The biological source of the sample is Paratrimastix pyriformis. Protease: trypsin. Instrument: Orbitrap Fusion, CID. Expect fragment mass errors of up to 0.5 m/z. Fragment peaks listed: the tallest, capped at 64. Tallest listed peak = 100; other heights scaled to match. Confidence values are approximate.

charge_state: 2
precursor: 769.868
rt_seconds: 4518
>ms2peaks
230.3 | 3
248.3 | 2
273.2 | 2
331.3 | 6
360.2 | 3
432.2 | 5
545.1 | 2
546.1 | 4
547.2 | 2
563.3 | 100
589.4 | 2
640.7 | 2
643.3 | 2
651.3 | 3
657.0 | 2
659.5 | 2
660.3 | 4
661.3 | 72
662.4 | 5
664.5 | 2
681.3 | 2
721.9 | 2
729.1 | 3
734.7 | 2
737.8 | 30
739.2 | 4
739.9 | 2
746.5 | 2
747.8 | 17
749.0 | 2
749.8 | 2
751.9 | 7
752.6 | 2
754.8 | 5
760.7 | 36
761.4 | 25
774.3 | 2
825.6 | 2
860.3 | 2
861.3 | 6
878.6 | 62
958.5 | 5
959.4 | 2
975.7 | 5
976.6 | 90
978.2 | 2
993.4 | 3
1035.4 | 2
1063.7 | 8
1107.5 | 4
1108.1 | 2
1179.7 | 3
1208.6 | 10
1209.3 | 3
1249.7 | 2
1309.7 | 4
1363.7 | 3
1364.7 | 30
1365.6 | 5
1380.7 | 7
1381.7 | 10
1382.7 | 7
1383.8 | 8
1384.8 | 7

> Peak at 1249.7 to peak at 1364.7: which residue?
The two peaks differ by 115.0; this matches aspartate (D), residue mass 115.0.

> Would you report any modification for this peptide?
Yes, list a TMT 6/10/11-plex tag on the N-terminus.

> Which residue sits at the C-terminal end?
The residue is arginine (R).

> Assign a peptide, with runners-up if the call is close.
[+229.1629]-TTNDISDSWDR (confidence 99%)

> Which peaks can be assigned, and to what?
y4 at 563.3 | y7 at 878.6 | y8 at 993.4 | y9 at 1107.5 | y10 at 1208.6 | b1 at 331.3 | b2 at 432.2 | b4 at 661.3 | b7 at 976.6 | b8 at 1063.7 | b9 at 1249.7 | b10 at 1364.7 | y5-H2O at 660.3 | b7-H2O at 958.5 | precursor-H2O 2+ at 760.7 | b4 M+1 at 662.4 | b10 M+1 at 1365.6

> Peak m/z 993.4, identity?
The m/z 993.4 peak is y8, meaning the last 8 residues (DISDSWDR), charge 1+.

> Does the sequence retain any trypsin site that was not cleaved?
Zero missed sites.